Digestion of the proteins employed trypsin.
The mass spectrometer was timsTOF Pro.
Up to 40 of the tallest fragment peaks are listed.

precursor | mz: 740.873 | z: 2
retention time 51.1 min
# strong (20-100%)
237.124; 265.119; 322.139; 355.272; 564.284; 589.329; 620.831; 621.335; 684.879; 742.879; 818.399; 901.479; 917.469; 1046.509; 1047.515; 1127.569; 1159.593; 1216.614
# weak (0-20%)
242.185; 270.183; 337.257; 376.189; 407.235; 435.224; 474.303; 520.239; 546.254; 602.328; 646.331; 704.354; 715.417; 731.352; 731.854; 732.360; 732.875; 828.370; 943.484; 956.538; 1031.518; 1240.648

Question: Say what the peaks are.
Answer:
a2+: 237.124
b2+: 265.119
b3+: 322.139
b4+: 435.224
y4+: 474.303
b5-H2O+: 546.254
y5+: 589.329
y6+: 704.354
parent-H2O++: 731.854
parent-NH3++: 732.360
y7+: 818.399
y8+: 917.469
y9+: 1046.509
y9+ 13C: 1047.515
y10+: 1159.593
y11+: 1216.614

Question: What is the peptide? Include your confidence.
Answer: TYGIEVNDDSVIR, very strong, 99%

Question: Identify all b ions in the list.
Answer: b2, b3 and b4.

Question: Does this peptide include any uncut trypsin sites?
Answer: The peptide contains none.